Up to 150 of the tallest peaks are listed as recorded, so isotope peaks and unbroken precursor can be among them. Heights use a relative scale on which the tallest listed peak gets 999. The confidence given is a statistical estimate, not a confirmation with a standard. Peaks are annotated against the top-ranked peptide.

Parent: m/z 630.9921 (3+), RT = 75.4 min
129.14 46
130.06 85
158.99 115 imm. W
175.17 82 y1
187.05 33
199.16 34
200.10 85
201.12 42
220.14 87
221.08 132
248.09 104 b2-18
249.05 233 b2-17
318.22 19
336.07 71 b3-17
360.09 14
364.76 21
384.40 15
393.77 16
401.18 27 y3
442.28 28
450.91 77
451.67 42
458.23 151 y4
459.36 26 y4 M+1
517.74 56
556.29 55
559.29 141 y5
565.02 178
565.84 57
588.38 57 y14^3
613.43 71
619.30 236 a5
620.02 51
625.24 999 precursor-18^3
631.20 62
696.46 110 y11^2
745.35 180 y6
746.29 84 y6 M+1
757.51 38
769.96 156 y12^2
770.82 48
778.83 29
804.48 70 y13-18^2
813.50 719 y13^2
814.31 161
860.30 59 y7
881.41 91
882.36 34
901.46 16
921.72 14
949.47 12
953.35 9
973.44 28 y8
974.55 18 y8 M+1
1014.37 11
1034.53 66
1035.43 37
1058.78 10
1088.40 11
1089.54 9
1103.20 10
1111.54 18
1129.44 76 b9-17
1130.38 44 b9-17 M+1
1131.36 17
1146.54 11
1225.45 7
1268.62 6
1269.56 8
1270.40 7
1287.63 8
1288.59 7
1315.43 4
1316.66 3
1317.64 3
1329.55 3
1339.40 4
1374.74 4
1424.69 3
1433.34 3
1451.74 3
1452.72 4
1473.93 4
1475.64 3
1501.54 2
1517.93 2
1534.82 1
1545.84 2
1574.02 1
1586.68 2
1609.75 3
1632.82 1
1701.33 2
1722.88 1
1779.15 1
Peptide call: QHSFFRDLDWTGLLR
Estimated confidence: confident
Explained intensity: 65%
Bond coverage: 11 of 14
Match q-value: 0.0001
From protein: Microtubule-associated serine/threonine-protein kinase 1 (Mast1, Q9R1L5)
Taxon: Mus musculus
Residues whose order the peaks leave open: F5-D7

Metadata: The biological material was derived from Mus musculus. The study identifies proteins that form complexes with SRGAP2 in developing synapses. Digested with trypsin. The spectra come from Orbitrap Fusion, and fragmentation was by HCD. Low-resolution MS/MS; allow 0.5 m/z on fragment masses.